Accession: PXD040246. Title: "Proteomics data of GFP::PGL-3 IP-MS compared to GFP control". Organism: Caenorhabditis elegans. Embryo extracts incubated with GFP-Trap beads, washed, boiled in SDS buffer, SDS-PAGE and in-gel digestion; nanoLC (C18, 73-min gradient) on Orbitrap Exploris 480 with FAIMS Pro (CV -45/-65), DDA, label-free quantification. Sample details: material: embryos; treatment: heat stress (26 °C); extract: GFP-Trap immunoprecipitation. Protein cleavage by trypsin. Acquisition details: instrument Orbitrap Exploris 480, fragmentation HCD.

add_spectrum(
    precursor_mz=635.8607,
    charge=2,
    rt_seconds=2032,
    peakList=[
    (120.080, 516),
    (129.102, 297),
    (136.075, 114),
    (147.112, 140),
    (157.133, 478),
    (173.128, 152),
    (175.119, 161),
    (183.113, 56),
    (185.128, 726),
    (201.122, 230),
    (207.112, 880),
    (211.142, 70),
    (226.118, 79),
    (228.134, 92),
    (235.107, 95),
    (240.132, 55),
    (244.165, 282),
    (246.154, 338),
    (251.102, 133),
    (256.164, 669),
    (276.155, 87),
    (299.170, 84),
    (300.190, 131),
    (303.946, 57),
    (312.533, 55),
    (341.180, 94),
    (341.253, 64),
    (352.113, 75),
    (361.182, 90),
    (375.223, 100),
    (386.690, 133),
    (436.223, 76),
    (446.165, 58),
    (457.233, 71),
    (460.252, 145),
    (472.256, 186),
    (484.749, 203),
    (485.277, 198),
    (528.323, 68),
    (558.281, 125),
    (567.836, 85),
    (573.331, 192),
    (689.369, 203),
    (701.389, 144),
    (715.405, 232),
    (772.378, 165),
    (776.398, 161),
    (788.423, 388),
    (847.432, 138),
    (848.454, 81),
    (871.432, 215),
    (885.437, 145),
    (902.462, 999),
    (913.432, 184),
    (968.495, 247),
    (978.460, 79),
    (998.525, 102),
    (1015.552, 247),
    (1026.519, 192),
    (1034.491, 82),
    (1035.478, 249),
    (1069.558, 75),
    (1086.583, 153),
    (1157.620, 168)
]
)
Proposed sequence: IAAINSQIVDAR
Posterior probability: 99%
Other contenders: nothing close
Modified residues: none; Calculated mass: 1269.7041 Da; Explained intensity: 43%; Bond coverage: 11 of 11; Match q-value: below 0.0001; Neutral mass: 1269.707 Da; Residues the ladder does not order: none
Peak assignments:
  175.119 y(1)
  246.154 y(2)
  361.182 y(3)
  460.252 y(4)
  573.331 y(5)
  701.389 y(6)
  788.423 y(7)
  902.462 y(8)
  1015.552 y(9)
  1086.583 y(10)
  1157.620 y(11)
  185.128 b(2)
  256.164 b(3)
  885.437 y(8)-NH3
  998.525 y(9)-NH3
  1069.558 y(10)-NH3
  157.133 a(2)
  228.134 int(IN)
  299.170 int(AIN)